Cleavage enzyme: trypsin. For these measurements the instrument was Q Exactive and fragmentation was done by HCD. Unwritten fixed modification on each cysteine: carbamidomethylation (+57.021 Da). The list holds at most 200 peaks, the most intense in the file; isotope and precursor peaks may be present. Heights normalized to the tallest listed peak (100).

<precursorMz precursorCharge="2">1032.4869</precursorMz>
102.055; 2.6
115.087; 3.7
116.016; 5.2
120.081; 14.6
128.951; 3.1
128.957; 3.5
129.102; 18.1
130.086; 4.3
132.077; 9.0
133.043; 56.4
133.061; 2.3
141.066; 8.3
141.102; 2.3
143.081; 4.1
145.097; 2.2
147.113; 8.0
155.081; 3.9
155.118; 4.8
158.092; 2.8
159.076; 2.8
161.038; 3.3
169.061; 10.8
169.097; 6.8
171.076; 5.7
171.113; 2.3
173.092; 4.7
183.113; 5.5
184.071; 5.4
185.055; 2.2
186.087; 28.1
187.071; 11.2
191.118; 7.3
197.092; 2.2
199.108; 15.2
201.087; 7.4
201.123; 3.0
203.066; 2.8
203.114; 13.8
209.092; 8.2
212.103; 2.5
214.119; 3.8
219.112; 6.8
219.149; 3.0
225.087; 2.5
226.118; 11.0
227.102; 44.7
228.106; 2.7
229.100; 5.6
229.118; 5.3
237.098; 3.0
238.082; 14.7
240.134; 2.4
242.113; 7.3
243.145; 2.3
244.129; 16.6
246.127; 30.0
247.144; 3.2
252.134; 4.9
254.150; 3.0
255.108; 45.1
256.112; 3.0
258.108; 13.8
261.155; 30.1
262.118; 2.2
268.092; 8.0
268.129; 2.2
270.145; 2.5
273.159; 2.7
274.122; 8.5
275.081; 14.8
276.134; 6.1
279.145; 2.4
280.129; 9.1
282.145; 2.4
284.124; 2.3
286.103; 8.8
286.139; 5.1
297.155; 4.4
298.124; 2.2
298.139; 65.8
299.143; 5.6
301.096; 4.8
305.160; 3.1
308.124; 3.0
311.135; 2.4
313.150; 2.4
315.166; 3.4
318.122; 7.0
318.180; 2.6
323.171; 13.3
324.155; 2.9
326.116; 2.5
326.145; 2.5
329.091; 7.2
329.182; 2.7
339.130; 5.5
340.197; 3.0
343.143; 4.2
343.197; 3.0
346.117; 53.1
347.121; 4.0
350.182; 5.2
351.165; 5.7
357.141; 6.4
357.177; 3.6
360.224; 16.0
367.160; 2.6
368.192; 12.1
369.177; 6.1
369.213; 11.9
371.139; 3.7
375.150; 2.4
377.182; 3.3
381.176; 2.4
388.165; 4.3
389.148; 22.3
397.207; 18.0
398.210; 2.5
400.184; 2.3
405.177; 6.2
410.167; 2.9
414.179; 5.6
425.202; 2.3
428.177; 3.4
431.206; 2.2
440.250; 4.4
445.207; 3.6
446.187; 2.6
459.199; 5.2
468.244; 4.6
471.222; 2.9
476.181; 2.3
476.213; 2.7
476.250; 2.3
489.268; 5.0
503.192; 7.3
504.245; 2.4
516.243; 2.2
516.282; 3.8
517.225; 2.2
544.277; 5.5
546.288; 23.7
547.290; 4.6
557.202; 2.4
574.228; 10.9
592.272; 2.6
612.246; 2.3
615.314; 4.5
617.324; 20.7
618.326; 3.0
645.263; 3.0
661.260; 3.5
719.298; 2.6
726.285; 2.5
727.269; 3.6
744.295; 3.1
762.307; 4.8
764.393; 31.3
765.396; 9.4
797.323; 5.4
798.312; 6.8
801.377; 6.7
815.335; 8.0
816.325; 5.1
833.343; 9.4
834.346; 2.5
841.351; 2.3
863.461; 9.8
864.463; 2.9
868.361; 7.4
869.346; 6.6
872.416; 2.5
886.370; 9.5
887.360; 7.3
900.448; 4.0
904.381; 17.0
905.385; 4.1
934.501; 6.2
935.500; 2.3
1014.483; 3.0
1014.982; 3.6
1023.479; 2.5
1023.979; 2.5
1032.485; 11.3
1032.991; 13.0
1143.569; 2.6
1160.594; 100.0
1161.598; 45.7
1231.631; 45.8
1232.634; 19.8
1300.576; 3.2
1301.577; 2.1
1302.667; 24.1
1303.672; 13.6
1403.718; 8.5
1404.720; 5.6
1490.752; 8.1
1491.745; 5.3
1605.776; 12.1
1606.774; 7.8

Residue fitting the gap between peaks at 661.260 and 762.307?
Delta = 101.047; match: threonine (T) (residue mass 101.048).

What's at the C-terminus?
K, that is, lysine.

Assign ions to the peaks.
{"147.113": "y1", "261.155": "y2", "360.224": "y3", "489.268": "y4", "546.288": "y5", "617.324": "y6", "764.393": "y7", "863.461": "y8", "934.501": "y9", "1160.594": "y11", "1231.631": "y12", "1302.667": "y13", "1403.718": "y14", "1490.752": "y15", "1605.776": "y16", "186.087": "b2", "346.117": "b3", "459.199": "b4", "574.228": "b5", "661.260": "b6", "762.307": "b7", "833.343": "b8", "904.381": "b9", "1300.576": "b13", "129.102": "y1-H2O", "130.086": "y1-NH3", "243.145": "y2-H2O", "244.129": "y2-NH3", "343.197": "y3-NH3", "1143.569": "y11-NH3", "169.061": "b2-NH3", "329.091": "b3-NH3", "557.202": "b5-NH3", "744.295": "b7-H2O", "815.335": "b8-H2O", "816.325": "b8-NH3", "886.370": "b9-H2O", "887.360": "b9-NH3", "158.092": "a2", "318.122": "a3", "431.206": "a4", "1023.479": "precursor-H2O^2", "1032.485": "precursor^2", "115.087": "int. AA-CO", "141.102": "int. AP-CO", "143.081": "int. AA", "145.097": "int. TA-CO", "155.081": "int. TA-H2O", "159.076": "int. GE-CO", "169.097": "int. AP", "171.113": "int. AV", "173.092": "int. TA", "185.055": "int. DS-H2O", "187.071": "int. GE", "191.118": "int. FA-CO", "199.108": "int. PE-CO", "201.087": "int. EA", "201.123": "int. ID-CO", "203.066": "int. DS", "209.092": "int. PE-H2O", "214.119": "int. VN", "219.112": "int. FA", "219.149": "int. VF-CO", "227.102": "int. PE", "229.118": "int. ID", "240.134": "int. AAP", "246.127": "int. CI-CO", "247.144": "int. VF", "258.108": "int. AGE", "268.129": "int. GEV-H2O", "274.122": "int. CI", "275.081": "int. NC", "276.134": "int. FAG", "280.129": "int. APE-H2O", "286.139": "int. GEV", "298.139": "int. APE", "318.180": "int. AVF", "357.177": "int. AGEV", "369.177": "int. AAPE", "375.150": "int. DSTA", "388.165": "int. NCI", "389.148": "int. CID", "397.207": "int. PEAV", "400.184": "int. GEVN", "405.177": "int. FAGE", "476.181": "int. CIDS", "503.192": "int. NCID", "544.277": "int. PEAVF", "615.314": "int. PEAVFA", "102.055": "immonium E", "120.081": "immonium F", "133.043": "immonium C(cam)", "228.106": "int. PE+i", "299.143": "int. APE+i", "347.121": "b3+i", "398.210": "int. PEAV+i", "547.290": "y5+i", "618.326": "y6+i", "765.396": "y7+i", "834.346": "b8+i", "864.463": "y8+i", "905.385": "b9+i", "935.500": "y9+i", "1023.979": "precursor-H2O^2+i", "1032.991": "precursor^2+i", "1161.598": "y11+i", "1232.634": "y12+i", "1301.577": "b13+i", "1303.672": "y13+i", "1404.720": "y14+i", "1491.745": "y15+i", "1606.774": "y16+i"}

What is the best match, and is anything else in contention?
ANCIDSTAAPEAVFAGEVNK
Match confidence: 99%

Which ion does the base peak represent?
m/z 1160.594 is labelled y11, which refers to the last 11 residues (PEAVFAGEVNK), charge 1+.

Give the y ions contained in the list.
y1, y2, y3, y4, y5, y6, y7, y8, y9, y11, y12, y13, y14, y15 and y16.

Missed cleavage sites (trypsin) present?
Missed cleavages: none.

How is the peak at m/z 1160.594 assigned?
The signal at m/z 1160.594 is annotated y11: the last 11 residues (PEAVFAGEVNK), charge 1+.